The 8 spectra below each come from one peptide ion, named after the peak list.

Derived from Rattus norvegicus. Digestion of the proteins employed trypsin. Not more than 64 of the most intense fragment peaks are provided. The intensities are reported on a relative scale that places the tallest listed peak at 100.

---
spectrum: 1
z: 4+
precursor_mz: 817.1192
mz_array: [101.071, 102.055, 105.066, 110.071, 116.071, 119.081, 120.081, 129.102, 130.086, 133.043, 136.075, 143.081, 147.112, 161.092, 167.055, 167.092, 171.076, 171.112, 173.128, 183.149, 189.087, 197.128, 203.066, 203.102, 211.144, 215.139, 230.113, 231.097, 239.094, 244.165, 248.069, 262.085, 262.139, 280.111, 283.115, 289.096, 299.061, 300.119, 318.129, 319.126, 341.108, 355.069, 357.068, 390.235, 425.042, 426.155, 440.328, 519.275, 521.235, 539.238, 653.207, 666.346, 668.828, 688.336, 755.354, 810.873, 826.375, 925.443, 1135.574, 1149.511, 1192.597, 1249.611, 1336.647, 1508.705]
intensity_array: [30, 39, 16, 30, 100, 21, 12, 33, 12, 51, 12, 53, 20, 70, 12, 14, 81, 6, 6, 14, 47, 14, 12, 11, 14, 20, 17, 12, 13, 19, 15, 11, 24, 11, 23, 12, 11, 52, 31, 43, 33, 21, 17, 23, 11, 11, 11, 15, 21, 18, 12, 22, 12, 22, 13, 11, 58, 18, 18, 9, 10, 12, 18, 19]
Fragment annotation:
101.07	Imm-Q
102.06	Imm-E
110.07	Imm-H
120.08	Imm-F
129.10	y1-H2O
130.09	y1-NH3
133.04	Imm-C(cam)
147.11	y1
161.09	a2
171.08	b2-H2O
171.11	GI internal
183.15	PL-CO internal
189.09	b2
203.07	DS internal
203.10	TE-CO internal
211.14	PL internal
231.10	TE internal
248.07	SC[Carbamidomethyl] internal
262.14	y2
289.10	C[Carbamidomethyl]Q internal
300.12	b3-H2O
318.13	b3
390.24	y3
426.16	C[Carbamidomethyl]AGH internal
519.28	y4
666.35	y5
668.83	y12^2
826.38	y6
925.44	y7
1135.57	y9
1192.60	y10
1249.61	y11
1336.65	y12
1508.71	y14
Best match: STELC[Carbamidomethyl]AGHLAGGIDSC[Carbamidomethyl]QGDSGGPLVC[Carbamidomethyl]FEKDK
P(correct): 90%
Elemental formula: C134H213N39O50S3
Precursor error: -0.3 ppm
Share of listed intensity explained: 58%
Bonds covered: 14 of 30
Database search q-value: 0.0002
Taxon: Rattus norvegicus
Neutral mass: 3264.448 Da

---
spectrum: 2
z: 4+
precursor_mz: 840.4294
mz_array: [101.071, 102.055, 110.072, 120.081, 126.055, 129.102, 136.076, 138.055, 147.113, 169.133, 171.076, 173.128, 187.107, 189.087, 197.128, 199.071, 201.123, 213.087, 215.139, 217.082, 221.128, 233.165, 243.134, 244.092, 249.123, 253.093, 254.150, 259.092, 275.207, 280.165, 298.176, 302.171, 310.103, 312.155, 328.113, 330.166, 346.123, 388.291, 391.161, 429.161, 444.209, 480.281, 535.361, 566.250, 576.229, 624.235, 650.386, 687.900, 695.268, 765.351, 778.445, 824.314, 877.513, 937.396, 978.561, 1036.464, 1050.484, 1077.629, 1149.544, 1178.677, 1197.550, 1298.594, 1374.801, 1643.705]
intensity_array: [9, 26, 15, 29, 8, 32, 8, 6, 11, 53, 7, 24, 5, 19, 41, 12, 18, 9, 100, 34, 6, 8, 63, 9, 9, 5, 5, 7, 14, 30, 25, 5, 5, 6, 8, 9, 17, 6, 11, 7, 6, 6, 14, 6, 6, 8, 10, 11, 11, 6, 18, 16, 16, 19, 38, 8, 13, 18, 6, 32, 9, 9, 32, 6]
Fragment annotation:
101.07	Imm-Q
102.06	Imm-E
110.07	Imm-H
120.08	Imm-F
129.10	y1-H2O
147.11	y1
169.13	VP-CO internal
173.13	VT-CO internal
189.09	ES-CO internal
197.13	VP internal
199.07	ES-H2O internal
201.12	VT internal
215.14	a2
217.08	ES internal
221.13	TF-CO internal
243.13	b2
244.09	QD internal
249.12	TF internal
253.09	HD internal
259.09	EE internal
275.21	y2
280.17	PVT-H2O internal
298.18	PVT internal
302.17	a3
312.16	b3-H2O
328.11	ESE-H2O internal
330.17	b3
346.12	ESE internal
388.29	y3
391.16	QDF internal
444.21	TVQD internal
535.36	y4
650.39	y5
687.90	y12^2
778.45	y6
877.51	y7
978.56	y8
1077.63	y9
1178.68	y10
1374.80	y12
Best match: LESEETFILEAHDAQGDVPVTVTVQDFLKK
P(correct): 90%
Elemental formula: C150H236N36O51
Precursor error: -2.8 ppm
Share of listed intensity explained: 81%
Bonds covered: 13 of 29
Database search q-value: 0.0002
Taxon: Rattus norvegicus
Neutral mass: 3357.688 Da

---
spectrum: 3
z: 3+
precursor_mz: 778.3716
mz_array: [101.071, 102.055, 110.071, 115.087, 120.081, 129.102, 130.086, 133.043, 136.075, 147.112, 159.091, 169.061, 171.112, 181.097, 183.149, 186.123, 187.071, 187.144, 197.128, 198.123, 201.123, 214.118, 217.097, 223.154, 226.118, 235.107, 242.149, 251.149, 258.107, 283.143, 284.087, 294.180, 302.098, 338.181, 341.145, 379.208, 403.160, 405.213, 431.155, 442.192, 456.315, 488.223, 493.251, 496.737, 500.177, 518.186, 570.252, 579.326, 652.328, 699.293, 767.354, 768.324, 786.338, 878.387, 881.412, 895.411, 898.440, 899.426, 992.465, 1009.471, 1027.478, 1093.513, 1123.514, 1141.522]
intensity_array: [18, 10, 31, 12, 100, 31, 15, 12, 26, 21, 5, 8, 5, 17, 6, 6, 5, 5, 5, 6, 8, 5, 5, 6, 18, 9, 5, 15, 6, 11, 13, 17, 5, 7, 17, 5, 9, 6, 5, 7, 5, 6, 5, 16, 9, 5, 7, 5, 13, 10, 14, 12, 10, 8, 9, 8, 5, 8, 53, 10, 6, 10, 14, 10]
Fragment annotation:
101.07	Imm-Q
102.06	a1
110.07	Imm-H
120.08	Imm-F
129.10	y1-H2O
130.09	y1-NH3
147.11	y1
169.06	b2-H2O
186.12	NV-CO internal
187.07	b2
198.12	PQ-CO internal
201.12	SL internal
214.12	NV internal
217.10	FS-H2O internal
223.15	LH-CO internal
226.12	PQ internal
235.11	FS internal
242.15	LQ internal
251.15	LH internal
258.11	QE internal
284.09	b3-H2O
294.18	y2
302.10	b3
338.18	SLH internal
341.15	PQD internal
379.21	HLQ internal
405.21	y3-H2O
431.16	b4-H2O
442.19	TPQD internal
488.22	y8-NH3^2
493.25	HLQN internal
496.74	y8^2
518.19	b5-H2O
570.25	PQDTQ internal
652.33	y5
699.29	PQDTQE internal
767.35	y6
768.32	b7-H2O
786.34	b7
878.39	y7-NH3
881.41	b8-H2O
895.41	y7
899.43	b8
992.47	y8
1009.47	b9-H2O
1027.48	b9
1093.51	y9
1123.51	b10-H2O
1141.52	b10
Best match: EGDFSLHLQNVTPQDTQEFK
P(correct): 99%
Elemental formula: C102H153N27O36
Precursor error: -1.8 ppm
Share of listed intensity explained: 82%
Bonds covered: 13 of 19
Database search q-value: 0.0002
Neutral mass: 2332.093 Da

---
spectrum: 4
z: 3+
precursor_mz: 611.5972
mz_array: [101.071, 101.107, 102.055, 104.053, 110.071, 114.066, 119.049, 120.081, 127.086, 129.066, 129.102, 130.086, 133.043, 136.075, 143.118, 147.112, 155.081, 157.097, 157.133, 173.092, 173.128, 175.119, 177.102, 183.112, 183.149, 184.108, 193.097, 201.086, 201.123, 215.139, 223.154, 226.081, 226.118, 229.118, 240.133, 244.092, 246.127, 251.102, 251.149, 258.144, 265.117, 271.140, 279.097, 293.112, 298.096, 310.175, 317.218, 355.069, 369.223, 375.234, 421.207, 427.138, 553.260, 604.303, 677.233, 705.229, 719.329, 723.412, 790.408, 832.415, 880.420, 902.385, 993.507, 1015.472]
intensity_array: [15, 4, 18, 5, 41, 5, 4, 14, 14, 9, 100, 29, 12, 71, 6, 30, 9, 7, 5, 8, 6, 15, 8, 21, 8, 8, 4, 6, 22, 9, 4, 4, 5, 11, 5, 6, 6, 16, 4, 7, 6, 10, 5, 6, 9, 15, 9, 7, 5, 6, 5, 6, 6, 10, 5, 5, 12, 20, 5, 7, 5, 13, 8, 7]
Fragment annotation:
101.11	Imm-K
102.06	Imm-E
110.07	Imm-H
129.10	y1-H2O
130.09	y1-NH3
133.04	Imm-C(cam)
136.08	Imm-Y
147.11	y1
201.12	a2
229.12	b2
310.18	y2
421.21	y3-H2O
427.14	EC[Carbamidomethyl]H internal
553.26	y4
902.39	y7
1015.47	y8
Best match: LDYEC[Carbamidomethyl]HIGYENEYK
P(correct): 90%
Elemental formula: C81H113N19O28S
Precursor error: -1.4 ppm
Share of listed intensity explained: 50%
Bonds covered: 6 of 13
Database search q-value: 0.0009
Taxon: Rattus norvegicus
Neutral mass: 1831.770 Da

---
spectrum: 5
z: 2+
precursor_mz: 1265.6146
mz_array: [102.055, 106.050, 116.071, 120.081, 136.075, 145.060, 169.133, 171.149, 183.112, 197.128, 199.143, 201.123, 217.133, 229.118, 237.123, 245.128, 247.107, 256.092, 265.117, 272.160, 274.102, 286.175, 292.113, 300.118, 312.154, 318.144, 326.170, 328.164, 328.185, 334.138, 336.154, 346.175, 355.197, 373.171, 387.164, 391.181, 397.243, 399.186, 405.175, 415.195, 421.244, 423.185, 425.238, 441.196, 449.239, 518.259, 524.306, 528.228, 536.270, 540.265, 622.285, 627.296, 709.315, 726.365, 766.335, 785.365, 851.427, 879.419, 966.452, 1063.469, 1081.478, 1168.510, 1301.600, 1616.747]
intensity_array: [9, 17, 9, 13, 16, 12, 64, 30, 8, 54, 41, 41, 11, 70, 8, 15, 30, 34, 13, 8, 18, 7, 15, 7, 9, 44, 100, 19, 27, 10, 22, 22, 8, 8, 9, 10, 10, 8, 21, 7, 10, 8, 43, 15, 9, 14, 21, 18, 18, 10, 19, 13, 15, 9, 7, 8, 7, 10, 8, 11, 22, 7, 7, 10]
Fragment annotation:
102.06	Imm-E
106.05	y1
120.08	Imm-F
136.08	Imm-Y
145.06	y2-H2O
237.12	a2
247.11	b2-H2O
265.12	b2
272.16	ALS internal
274.10	y3-H2O
286.18	TAL internal
292.11	y3
300.12	SDP internal
312.15	DPV internal
318.14	b3-H2O
326.17	PVE internal
328.16	PFT-H2O internal
328.19	VEV internal
336.15	b3
346.18	PFT internal
373.17	y4-H2O
391.18	y4
399.19	SDPV internal
421.24	a4
425.24	PVEV internal
441.20	DPVE internal
449.24	b4
518.26	b5-H2O
524.31	PVEVV internal
536.27	b5
622.29	PFTFE internal
709.32	PFTFES internal
1301.60	b12
1616.75	b15
Best match: YTALSPFTFESGISDPVEVVVEGS
P(correct): 90%
Elemental formula: C115H172N24O40
Precursor error: -0.6 ppm
Share of listed intensity explained: 52%
Bonds covered: 9 of 23
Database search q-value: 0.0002
Taxon: Rattus norvegicus
Neutral mass: 2529.215 Da

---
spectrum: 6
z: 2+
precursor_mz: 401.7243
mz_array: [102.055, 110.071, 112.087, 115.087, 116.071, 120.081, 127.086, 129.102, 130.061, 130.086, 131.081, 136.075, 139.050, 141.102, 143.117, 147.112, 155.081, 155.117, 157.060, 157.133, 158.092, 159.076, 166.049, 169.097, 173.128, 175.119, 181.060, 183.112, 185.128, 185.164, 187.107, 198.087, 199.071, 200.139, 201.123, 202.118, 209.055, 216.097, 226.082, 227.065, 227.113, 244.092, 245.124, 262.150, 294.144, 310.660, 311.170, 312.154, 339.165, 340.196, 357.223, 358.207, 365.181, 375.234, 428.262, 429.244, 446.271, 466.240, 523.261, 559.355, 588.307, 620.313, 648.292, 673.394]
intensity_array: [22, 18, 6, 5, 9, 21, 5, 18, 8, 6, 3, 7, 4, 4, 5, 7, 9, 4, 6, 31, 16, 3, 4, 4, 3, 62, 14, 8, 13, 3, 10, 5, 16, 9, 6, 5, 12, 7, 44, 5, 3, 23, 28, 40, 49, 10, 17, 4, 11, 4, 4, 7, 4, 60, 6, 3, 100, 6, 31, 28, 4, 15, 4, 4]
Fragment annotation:
102.06	a1
112.09	Imm-R-NH3
157.13	IA-CO internal
158.09	y1-NH3
173.13	LS-CO internal
175.12	y1
183.11	LS-H2O internal
185.13	IA internal
201.12	LS internal
216.10	a2
226.08	b2-H2O
227.07	b2-NH3
244.09	b2
245.12	y2-NH3
262.15	y2
339.17	b3-H2O
357.22	y3-H2O
358.21	y3-NH3
375.23	y3
428.26	y4-H2O
429.24	y4-NH3
446.27	y4
559.36	y5
673.39	y6
Best match: ENIALSR
P(correct): 99%
Elemental formula: C33H59N11O12
Precursor error: -0.5 ppm
Share of listed intensity explained: 59%
Bonds covered: 6 of 6
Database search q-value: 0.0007
Taxon: Rattus norvegicus
Neutral mass: 801.434 Da

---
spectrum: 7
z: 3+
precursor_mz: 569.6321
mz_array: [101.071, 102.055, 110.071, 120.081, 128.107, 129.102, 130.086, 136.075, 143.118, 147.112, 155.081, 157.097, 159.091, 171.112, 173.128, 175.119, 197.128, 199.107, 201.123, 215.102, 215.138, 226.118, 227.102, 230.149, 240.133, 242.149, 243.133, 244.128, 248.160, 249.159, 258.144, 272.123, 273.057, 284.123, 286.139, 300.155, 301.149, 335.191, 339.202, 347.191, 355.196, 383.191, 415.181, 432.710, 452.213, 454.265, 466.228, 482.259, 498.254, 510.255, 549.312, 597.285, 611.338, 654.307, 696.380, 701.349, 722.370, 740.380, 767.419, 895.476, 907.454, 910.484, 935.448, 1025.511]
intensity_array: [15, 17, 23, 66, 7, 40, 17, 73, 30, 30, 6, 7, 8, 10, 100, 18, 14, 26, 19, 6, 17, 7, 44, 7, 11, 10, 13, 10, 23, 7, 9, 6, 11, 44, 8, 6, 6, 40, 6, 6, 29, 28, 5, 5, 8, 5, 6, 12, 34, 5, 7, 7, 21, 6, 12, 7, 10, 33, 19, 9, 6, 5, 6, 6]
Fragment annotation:
102.06	Imm-E
129.10	y1-H2O
130.09	y1-NH3
136.08	Imm-Y
147.11	y1
173.13	a2
201.12	b2
230.15	y2-H2O
248.16	y2
272.12	VDG internal
284.12	PEG internal
286.14	EGV internal
300.16	GIE internal
335.19	y3
383.19	PEGV internal
415.18	DGIE internal
466.23	b5-H2O
482.26	PEGVV internal
498.25	y4
597.29	PEGVVD internal
611.34	y5
722.37	y6-H2O
740.38	y6
910.48	y8
1025.51	y9
Best match: SLPEGVVDGIEIYSTK
P(correct): 99%
Elemental formula: C76H123N17O27
Precursor error: -1.7 ppm
Share of listed intensity explained: 54%
Bonds covered: 9 of 15
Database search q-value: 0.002
Taxon: Rattus norvegicus
Neutral mass: 1705.874 Da

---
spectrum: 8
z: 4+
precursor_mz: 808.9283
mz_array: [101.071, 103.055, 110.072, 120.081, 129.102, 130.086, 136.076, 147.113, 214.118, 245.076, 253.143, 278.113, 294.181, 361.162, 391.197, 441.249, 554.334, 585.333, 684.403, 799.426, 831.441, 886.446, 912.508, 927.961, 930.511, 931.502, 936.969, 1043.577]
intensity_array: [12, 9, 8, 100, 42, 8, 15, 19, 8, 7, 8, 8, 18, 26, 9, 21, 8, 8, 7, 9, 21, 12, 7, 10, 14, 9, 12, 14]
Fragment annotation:
101.07	Imm-Q
120.08	Imm-F
129.10	y1-H2O
130.09	y1-NH3
136.08	Imm-Y
147.11	y1
214.12	VN internal
245.08	DE internal
278.11	NY internal
294.18	y2
391.20	NYI internal
441.25	y3
554.33	y4
585.33	b6
684.40	b7
799.43	b8
831.44	y6
886.45	b16^2
912.51	b9
927.96	b17-H2O^2
930.51	y7
931.50	b25^3
936.97	b17^2
1043.58	y8
Best match: GTQGKIVDLMKQLDEDTVFALVNYIFFK
P(correct): 90%
Elemental formula: C150H234N34O43S
Precursor error: -1.5 ppm
Share of listed intensity explained: 88%
Bonds covered: 13 of 27
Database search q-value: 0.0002
Neutral mass: 3231.684 Da